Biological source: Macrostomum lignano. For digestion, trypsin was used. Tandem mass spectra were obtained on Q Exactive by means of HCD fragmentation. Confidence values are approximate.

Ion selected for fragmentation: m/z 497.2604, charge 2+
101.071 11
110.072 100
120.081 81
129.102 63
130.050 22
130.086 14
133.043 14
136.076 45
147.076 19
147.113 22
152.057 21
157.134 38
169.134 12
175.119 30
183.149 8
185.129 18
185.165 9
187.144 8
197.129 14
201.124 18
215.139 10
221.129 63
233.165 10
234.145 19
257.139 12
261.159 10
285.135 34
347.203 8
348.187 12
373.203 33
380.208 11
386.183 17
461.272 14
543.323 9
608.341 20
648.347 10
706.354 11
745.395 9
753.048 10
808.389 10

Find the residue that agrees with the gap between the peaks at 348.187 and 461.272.
Here the gap is 113.085, a match for leucine or isoleucine (L/I) with its residue mass of 113.084.

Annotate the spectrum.
147.113 = y1+ +K, 234.145 = y2+ +S, 348.187 = y3+ +N, 461.272 = y4+ +L, 608.341 = y5+ +F, 745.395 = y6+ +H, 373.203 = y6++, 386.183 = b3+ +TFH, 129.102 = y1-H2O+, 130.086 = y1-NH3+, 221.129 = a2+, 233.165 = internal FL-CO, 257.139 = internal FH-CO, 261.159 = internal FL, 285.135 = internal FH, 110.072 = H immonium, 120.081 = F immonium

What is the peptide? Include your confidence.
TFHFLNSK
ID confidence: high
Other contenders: -

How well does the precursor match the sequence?
The deviation from the calculated m/z of 497.2613 is -1.7 ppm.

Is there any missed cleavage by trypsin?
No missed cleavages.

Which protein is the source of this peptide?
Large ribosomal subunit protein eL24 (BOX15_Mlig034119g1, A0A267EZK0), residues 33 to 40; number of other genes with the same peptide: 1.

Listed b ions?
b3.